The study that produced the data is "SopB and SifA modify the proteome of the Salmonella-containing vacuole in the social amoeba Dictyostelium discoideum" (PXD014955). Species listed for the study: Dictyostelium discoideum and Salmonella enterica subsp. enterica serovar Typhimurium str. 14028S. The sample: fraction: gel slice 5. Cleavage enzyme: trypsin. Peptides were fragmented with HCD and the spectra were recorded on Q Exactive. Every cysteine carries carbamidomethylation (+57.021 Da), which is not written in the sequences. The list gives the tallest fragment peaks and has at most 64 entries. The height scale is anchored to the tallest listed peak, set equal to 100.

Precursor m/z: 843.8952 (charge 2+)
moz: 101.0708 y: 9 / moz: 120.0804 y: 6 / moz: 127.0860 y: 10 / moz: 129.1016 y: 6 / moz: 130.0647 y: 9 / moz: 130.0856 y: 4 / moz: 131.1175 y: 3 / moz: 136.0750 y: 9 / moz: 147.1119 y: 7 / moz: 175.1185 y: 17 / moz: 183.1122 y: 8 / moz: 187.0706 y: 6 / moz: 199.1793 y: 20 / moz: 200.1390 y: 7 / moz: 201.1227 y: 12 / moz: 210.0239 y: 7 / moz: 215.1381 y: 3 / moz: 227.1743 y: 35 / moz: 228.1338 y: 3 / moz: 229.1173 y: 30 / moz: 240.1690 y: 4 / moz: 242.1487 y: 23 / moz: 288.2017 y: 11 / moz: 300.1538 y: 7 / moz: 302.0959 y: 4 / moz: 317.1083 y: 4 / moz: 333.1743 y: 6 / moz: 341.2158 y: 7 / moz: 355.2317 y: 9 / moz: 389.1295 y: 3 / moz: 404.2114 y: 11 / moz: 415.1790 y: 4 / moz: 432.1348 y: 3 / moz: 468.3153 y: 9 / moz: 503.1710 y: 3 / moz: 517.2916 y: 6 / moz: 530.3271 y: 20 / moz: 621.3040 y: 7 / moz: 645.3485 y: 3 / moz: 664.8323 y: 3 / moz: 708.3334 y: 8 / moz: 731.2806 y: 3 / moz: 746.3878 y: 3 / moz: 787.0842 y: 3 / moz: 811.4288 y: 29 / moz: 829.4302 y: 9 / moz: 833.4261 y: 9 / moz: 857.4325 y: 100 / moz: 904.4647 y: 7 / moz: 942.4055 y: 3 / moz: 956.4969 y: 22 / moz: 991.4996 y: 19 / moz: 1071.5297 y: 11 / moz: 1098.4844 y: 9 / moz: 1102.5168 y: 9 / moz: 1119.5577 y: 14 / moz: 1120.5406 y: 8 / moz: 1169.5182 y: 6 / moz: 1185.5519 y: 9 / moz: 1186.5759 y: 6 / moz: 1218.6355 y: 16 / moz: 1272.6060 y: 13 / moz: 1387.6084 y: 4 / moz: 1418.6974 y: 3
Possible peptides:
1. IDADSNDVPS[Formyl]DIEIR: 0.85
Mods: formylation on S10
Theoretical neutral mass: 1685.7744 Da
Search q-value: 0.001
From protein: Protein disulfide-isomerase 2 (pdi2, Q54EN4)
Residues: 434-448
Identified fragments:
| m/z | ion |
|---|---|
| 175.1185 | y(1)+ |
| 201.1227 | a(2)+ |
| 229.1173 | b(2)+ |
| 288.2017 | y(2)+ |
| 300.1538 | b(3)+ |
| 302.0959 | internal DAD |
| 317.1083 | internal DSN |
| 389.1295 | internal DADS |
| 415.1790 | b(4)+ |
| 432.1348 | internal DSND |
| 530.3271 | y(4)+ |
| 645.3485 | y(5)+ |
| 731.2806 | b(7)+ |
| 857.4325 | y(7)+ |
| 956.4969 | y(8)+ |
| 1071.5297 | y(9)+ |
| 1185.5519 | y(10)+ |
| 1272.6060 | y(11)+ |
| 1387.6084 | y(12)+ |